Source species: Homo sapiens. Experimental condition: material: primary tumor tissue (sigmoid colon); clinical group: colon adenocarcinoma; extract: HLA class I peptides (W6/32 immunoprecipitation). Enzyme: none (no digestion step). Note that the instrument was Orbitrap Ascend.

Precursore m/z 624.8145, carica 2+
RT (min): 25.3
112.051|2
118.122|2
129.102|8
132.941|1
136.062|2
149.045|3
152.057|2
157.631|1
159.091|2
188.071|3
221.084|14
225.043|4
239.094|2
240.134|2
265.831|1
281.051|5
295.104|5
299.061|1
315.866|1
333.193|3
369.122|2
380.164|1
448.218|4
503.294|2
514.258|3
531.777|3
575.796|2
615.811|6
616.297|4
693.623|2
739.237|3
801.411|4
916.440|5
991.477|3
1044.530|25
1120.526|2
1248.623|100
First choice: KENSKVDDKW (prob. 0.99)
PTMs: none | Molecular formula: C54H85N15O19 | Precursor error: -0.1 ppm | Intensity explained: 69% | Backbone bonds with an ion: 5 of 9 | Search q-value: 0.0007 | Protein match: Vacuolar protein sorting-associated protein 35 (VPS35, Q96QK1) | Residues the ladder does not order: N3-D7
Explained peaks: W immonium 159.09, b2-18 240.13, y2 333.19, y3 448.22, b9-17^2 514.26, precursor-18^2 615.81, precursor-17^2 616.30, b7 801.41, b8 916.44, y8 991.48, b9 1044.53, y9 1120.53, precursor 1248.62